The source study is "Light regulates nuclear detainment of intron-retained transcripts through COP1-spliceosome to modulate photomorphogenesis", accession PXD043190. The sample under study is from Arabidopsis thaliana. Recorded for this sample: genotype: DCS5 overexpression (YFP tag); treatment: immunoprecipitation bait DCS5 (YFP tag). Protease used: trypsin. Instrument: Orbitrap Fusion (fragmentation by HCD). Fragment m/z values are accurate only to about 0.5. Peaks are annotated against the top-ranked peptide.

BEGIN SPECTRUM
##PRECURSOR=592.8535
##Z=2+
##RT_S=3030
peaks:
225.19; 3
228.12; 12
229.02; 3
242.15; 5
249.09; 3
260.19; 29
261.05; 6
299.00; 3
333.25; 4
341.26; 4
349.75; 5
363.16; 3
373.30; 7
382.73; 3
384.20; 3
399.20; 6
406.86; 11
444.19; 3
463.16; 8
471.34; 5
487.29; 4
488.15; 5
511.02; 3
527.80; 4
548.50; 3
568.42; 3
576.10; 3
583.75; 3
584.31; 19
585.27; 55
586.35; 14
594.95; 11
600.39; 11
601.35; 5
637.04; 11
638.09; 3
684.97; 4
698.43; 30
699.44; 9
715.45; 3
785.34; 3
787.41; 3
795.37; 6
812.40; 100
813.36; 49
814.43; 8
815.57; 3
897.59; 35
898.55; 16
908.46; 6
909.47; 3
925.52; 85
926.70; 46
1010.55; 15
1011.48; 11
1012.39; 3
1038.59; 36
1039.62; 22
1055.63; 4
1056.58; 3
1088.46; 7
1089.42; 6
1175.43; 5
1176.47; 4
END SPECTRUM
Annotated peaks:
260.19 y2
373.30 y3
487.29 y4
600.39 y5
715.45 y6
399.20 b3
585.27 b5
698.43 b6
812.40 b7
406.86 b7²⁺
925.52 b8
1038.59 b9
795.37 b7-NH3
908.46 b8-NH3
1010.55 y9-H2O or a9
586.35 b5 iso1
601.35 y5 iso1
699.44 b6 iso1
813.36 b7 iso1
909.47 b8-NH3 iso1
926.70 b8 iso1
1039.62 b9 iso1
ID: RIEADLNLLK
Confidence in the match: confident
PTMs: none | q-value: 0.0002 | Order not shown by the fragments: R1-E3